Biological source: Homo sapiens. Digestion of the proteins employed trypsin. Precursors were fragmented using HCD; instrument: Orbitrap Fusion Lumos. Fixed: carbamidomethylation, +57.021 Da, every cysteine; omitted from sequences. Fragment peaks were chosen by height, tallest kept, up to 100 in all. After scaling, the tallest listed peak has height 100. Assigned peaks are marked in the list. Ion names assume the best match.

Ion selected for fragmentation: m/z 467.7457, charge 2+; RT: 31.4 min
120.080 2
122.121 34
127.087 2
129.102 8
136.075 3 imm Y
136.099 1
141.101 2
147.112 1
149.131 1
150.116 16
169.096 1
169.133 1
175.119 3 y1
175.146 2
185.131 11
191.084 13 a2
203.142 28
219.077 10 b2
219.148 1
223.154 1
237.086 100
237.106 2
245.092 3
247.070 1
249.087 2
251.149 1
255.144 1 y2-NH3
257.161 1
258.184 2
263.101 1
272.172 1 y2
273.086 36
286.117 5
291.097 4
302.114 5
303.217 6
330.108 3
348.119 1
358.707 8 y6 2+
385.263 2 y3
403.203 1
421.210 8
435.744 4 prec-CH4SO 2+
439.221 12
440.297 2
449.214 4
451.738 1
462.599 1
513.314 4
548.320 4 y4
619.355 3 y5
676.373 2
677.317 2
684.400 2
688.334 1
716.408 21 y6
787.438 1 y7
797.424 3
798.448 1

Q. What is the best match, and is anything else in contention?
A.
  M[Oxidation]APAYLPR	0.90

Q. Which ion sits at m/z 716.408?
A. The peak at m/z 716.408 is y6: the last 6 residues (PAYLPR), charge 1+.

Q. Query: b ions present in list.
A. b2.

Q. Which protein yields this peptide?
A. Centrosomal protein of 97 kDa (CEP97, Q8IW35), residues 163 to 170.